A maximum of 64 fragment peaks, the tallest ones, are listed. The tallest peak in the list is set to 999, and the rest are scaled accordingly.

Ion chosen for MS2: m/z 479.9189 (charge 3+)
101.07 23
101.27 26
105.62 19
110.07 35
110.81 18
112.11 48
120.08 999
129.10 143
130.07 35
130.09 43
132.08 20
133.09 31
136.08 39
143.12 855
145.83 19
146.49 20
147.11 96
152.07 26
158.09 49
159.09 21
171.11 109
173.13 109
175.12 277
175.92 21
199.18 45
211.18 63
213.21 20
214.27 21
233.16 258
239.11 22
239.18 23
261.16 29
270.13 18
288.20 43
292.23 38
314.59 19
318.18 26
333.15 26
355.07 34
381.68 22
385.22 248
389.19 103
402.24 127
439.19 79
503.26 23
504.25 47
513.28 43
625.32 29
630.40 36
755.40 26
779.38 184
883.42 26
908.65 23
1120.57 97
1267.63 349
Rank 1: GLFIIDPQQNLR and an aluminium ion in place of three protons (+23.958 Da), position not fixed by the fragments
How sure: very likely
Species: Trypanosoma brucei
Measured neutral mass: 1436.735 Da
Annotation: 175.12 y1, 288.20 y2, 402.24 y3, 504.25 y8 2+, 1120.57 y9, 1267.63 y10, 171.11 b2, 318.18 b3, 158.09 y1-NH3, 385.22 y3-NH3, 513.28 y4-NH3, 439.19 y7-NH3 2+, 625.32 y10-H2O 2+, 143.12 a2, 233.16 int. LF-CO, 261.16 int. LF, 101.07 imm Q, 120.08 imm F

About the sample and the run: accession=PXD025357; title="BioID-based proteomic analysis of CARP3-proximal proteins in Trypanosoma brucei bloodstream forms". This one is from Trypanosoma brucei. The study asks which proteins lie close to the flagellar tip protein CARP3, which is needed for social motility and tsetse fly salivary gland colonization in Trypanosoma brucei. Proteins were proteolysed with trypsin. MS instrument: Q Exactive. Peaks come from MaxQuant's processed lists, in which most multiply charged fragments are given as 1+.